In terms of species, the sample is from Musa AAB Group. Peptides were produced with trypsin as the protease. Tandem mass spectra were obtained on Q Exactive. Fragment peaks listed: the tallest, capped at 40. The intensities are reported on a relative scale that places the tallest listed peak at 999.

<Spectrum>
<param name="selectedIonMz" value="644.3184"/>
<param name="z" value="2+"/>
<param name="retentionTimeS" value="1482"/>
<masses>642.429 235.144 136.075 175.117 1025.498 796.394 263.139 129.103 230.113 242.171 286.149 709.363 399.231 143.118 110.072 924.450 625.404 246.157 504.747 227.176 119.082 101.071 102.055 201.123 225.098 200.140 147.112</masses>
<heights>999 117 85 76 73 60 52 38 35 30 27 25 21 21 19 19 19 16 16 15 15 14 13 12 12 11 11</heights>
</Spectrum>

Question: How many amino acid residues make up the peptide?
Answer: 11 residues long.

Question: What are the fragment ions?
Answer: y1 (175.117), y2 (246.157), y6 (709.363), y7 (796.394), y8 (924.450), y9 (1025.498), b2 (263.139), y9-NH3^2+ (504.747), a2 (235.144), Imm-Q (101.071), Imm-Y (136.075)

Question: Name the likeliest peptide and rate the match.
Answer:
#1 YVTQSNSYVAR - very strong

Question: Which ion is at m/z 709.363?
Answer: Ion y6 is the peak at m/z 709.363: the last 6 residues (NSYVAR), charge 1+.

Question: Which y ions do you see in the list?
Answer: y1, y2, y6, y7, y8 and y9.